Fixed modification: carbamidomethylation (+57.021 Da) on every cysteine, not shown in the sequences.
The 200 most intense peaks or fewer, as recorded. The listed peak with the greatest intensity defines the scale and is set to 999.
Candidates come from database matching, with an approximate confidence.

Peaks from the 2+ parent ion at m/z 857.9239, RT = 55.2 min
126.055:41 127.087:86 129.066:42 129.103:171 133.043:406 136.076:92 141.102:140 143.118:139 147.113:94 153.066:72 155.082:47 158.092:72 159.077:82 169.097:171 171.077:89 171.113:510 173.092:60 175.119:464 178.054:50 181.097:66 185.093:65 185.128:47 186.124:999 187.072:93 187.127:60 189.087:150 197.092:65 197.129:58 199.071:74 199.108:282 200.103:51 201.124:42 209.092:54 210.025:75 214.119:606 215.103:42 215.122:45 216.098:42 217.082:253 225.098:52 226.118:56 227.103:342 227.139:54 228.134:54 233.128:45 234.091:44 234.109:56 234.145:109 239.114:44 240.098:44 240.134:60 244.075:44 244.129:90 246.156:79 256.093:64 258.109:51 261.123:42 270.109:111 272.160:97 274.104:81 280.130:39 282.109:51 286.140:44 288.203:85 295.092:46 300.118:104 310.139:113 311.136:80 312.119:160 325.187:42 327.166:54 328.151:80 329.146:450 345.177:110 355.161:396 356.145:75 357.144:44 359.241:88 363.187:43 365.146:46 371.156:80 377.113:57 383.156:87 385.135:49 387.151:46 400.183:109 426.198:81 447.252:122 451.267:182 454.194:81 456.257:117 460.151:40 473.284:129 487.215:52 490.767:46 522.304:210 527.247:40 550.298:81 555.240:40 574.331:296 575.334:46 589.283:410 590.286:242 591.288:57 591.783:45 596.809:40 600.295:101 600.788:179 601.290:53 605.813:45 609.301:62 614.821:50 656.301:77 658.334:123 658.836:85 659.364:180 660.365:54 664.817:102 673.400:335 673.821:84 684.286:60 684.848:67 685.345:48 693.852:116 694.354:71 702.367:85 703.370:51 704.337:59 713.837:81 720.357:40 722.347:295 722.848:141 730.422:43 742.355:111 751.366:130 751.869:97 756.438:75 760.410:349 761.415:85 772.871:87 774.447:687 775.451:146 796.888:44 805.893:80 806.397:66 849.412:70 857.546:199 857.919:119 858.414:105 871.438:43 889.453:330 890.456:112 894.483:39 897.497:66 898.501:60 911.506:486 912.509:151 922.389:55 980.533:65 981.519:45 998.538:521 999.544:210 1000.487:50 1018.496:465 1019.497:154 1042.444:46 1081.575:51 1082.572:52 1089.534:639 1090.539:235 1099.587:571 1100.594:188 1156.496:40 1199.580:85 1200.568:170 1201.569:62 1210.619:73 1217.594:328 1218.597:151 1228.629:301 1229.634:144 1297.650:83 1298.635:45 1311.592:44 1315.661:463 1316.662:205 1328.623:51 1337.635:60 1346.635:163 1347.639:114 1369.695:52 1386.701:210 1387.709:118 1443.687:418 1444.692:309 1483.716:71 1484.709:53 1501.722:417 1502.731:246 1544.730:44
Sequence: VATPEQAEETHAYIR
Posterior probability: 0.99
Modifications: none
Calculated monoisotopic mass: 1713.8322 Da
Mass error: +0.6 ppm
Explained intensity: 34%
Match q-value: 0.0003
Stretches of unproven order: V1-A2
Assigned peaks: 175.119 y1+ +R, 288.203 y2+ +I, 451.267 y3+ +Y, 522.304 y4+ +A, 659.364 y5+ +H, 760.410 y6+ +T, 889.453 y7+ +E, 1018.496 y8+ +E, 1089.534 y9+ +A, 1217.594 y10+ +Q, 609.301 y10++, 1346.635 y11+ +E, 673.821 y11++, 1443.687 y12+ +P, 722.347 y12++, 1544.730 y13+ +T, 772.871 y13++, 171.113 b2+ +VA, 272.160 b3+ +T, 158.092 y1-NH3+, 871.438 y7-H2O+, 1000.487 y8-H2O+, 1199.580 y10-H2O+, 1200.568 y10-NH3+, 600.295 y10-H2O++, 600.788 y10-NH3++, 1328.623 y11-H2O+, 664.817 y11-H2O++, 713.837 y12-NH3++, 143.118 a2+, 849.412 p-NH3++, 857.919 p++, 310.139 TPE-H2O internal, 311.136 EQA-H2O internal, 328.151 TPE internal, 329.146 EQA internal, 355.161 PEQ internal, 426.198 PEQA internal, 555.240 PEQAE internal, 684.286 PEQAEE internal, 136.076 imm. Y, 601.290 y10-NH3++ isotope, 660.365 y5+ isotope, 722.848 y12++ isotope, 761.415 y6+ isotope, 858.414 p++ isotope, 890.456 y7+ isotope, 1019.497 y8+ isotope, 1090.539 y9+ isotope, 1201.569 y10-NH3+ isotope, 1218.597 y10+ isotope, 1347.639 y11+ isotope, 1444.692 y12+ isotope

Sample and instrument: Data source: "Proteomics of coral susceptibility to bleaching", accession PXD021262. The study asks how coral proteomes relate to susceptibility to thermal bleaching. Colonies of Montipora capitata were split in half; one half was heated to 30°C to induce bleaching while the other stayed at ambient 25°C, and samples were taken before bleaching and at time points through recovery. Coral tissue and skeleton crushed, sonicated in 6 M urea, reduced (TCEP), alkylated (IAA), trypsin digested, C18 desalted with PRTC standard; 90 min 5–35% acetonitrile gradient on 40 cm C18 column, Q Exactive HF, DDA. Sample details: organism: Montipora capitata; material: coral tissue and skeletal matrix. Digestion of the proteins employed trypsin. Fragmentation technique: HCD.